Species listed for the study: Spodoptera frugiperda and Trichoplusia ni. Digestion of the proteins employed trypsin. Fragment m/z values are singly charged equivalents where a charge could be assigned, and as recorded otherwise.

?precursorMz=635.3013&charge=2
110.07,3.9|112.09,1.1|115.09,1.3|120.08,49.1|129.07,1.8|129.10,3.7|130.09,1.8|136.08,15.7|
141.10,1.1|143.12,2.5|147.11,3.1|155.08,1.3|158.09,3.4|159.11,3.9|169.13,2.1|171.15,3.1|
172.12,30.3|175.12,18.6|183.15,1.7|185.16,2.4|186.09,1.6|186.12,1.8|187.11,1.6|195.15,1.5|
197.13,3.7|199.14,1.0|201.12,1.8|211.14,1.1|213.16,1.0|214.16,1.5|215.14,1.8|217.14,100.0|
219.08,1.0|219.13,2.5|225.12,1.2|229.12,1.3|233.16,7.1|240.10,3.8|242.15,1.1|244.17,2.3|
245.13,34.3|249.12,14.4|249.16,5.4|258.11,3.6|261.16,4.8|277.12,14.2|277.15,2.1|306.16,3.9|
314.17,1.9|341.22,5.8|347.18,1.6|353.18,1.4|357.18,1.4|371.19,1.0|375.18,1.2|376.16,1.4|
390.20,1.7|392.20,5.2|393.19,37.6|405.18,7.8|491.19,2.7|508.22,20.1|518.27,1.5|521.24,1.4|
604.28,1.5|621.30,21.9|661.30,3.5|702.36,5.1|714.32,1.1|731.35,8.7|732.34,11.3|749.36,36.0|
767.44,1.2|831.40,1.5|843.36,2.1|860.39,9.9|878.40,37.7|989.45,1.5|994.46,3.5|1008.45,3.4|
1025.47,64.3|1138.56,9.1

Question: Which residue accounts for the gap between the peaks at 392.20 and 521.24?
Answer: The gap comes to 129.04. The residue that fits is glutamate (E), residue mass 129.04.

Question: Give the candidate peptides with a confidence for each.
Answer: MLFEQIDSMR (confident, 99%)

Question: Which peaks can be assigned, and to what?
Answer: 112.09 (immonium R-NH3), 120.08 (immonium F), 158.09 (y1-NH3), 175.12 (y1), 201.12 (int(ID-CO)), 214.16 (int(QI-CO)), 217.14 (a2), 219.08 (int(SM)), 229.12 (int(ID)), 233.16 (int(LF-CO)), 240.10 (int(EQ-H2O)), 242.15 (int(QI)), 245.13 (b2), 249.12 (int(FE-CO)), 258.11 (int(EQ)), 261.16 (int(LF)), 277.12 (int(FE)), 306.16 (y2), 353.18 (int(EQI-H2O)), 357.18 (int(QID)), 371.19 (int(EQI)), 375.18 (y3-H2O), 376.16 (y3-NH3), 390.20 (int(LFE)), 392.20 (b3), 393.19 (y3), 405.18 (int(FEQ)), 491.19 (y4-NH3), 508.22 (y4), 521.24 (b4), 604.28 (y5-NH3), 621.30 (y5), 731.35 (y6-H2O), 732.34 (y6-NH3), 749.36 (y6), 860.39 (b7-NH3), 878.40 (y7), 1008.45 (y8-NH3), 1025.47 (y8), 1138.56 (y9)

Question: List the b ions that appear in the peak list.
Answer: b2, b3 and b4.

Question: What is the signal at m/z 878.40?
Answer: The m/z 878.40 peak is y7, meaning the last 7 residues (EQIDSMR), charge 1+.

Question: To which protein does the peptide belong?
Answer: Nucleoprotein TPR (LOC118272707, A0A9R0D9F8, Spodoptera frugiperda), residues 708 to 717 (other genes whose proteins hold it: 1).

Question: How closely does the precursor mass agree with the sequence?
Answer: A theoretical m/z of 635.3019 puts the error at -1.0 ppm.